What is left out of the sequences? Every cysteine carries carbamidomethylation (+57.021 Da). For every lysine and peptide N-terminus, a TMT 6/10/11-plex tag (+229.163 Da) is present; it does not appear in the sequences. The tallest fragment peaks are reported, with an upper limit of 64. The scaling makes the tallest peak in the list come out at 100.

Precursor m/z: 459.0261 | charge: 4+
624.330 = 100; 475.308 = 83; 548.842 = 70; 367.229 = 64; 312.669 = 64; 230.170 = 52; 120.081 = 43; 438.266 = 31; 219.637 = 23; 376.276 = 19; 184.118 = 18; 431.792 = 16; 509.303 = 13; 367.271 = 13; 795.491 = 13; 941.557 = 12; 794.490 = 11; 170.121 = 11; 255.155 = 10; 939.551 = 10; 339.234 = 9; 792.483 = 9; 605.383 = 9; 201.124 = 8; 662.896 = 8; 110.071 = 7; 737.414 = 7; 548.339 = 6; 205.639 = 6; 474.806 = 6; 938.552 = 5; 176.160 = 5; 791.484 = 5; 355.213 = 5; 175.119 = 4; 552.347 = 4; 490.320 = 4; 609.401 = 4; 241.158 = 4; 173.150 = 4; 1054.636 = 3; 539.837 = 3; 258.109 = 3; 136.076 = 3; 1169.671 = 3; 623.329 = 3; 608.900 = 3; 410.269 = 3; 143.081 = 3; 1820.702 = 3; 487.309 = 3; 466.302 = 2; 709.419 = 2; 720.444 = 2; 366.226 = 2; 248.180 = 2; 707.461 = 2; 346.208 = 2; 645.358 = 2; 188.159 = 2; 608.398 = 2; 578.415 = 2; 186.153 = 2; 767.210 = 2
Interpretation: HAADIFSEKK (99%)
Elemental formula: C75[13C]12H140N17[15N]3O22 | Calculated monoisotopic mass: 1832.0765 Da | Precursor mass error: -0.6 ppm | Bonds covered: 9 of 9 | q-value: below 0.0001 | Protein: Nebulin (Neb, A0A571BF58) | Protein's organism: Mus musculus | Measured neutral mass: 1832.075 Da
Identified fragments: y1+ 376.276; y2++ 367.271; y3++ 431.792; y4++ 475.308; y5++ 548.842; y6++ 605.383; y7++ 662.896; b1+ 367.229; b1++ 184.118; b2+ 438.266; b2++ 219.637; b3+ 509.303; b3++ 255.155; b4+ 624.330; b4++ 312.669; b5+ 737.414; y4-H2O++ 466.302; y5-H2O++ 539.837; a1+ 339.234; a2+ 410.269; a5+ 709.419; internal AA 143.081; internal AAD 258.109; internal EK 487.309; imm H 110.071; imm F 120.081; whole tag 230.170

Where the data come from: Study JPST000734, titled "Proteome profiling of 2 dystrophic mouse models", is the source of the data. The biological material was derived from Mus musculus. Sample conditions: strain: C57BL/6 background; material: tibialis anterior muscle; health: mixed: healthy and Duchenne muscular dystrophy models; time: 16 weeks of age; multiplexed genotypes: wild type, mdx, mdx52 (3 mice each). Digestion was done with trypsin. How were the spectra acquired? On Q Exactive, using HCD.